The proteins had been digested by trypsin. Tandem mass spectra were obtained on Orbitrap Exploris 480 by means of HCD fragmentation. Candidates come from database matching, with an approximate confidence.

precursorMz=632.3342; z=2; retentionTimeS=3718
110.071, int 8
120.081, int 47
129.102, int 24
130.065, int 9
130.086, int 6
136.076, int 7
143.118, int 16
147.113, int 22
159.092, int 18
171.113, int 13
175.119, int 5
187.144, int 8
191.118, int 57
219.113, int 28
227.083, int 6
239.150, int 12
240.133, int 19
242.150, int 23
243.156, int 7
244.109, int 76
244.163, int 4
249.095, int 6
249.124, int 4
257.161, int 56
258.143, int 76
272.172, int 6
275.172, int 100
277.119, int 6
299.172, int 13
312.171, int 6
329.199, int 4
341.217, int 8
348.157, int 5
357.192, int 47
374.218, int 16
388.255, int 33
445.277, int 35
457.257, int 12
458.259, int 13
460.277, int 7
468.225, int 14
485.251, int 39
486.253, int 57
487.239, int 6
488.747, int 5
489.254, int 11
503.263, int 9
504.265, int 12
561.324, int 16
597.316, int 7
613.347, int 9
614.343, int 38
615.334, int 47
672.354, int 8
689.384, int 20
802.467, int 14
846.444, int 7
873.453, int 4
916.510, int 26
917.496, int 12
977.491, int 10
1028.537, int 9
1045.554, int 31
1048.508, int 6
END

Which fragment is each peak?
147.113 is y1, 460.277 is y4, 561.324 is y5, 689.384 is y6, 802.467 is y7, 916.510 is y8, 1045.554 is y9, 219.113 is b2, 348.157 is b3, 129.102 is y1-H2O, 130.086 is y1-NH3, 258.143 is y2-H2O, 672.354 is y6-NH3, 191.118 is a2, 120.081 is F immonium

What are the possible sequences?
AFENLQTAIEK
Conf.: secure

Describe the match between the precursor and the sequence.
The calculated value is m/z 632.3326, and the resulting error is +2.5 ppm.

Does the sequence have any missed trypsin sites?
Zero missed sites.

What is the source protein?
Protein associated with LIN7 2, MAGUK p55 family member (Pals2, B5DFE0), residues 542 to 552.

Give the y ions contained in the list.
y1, y4, y5, y6, y7, y8 and y9.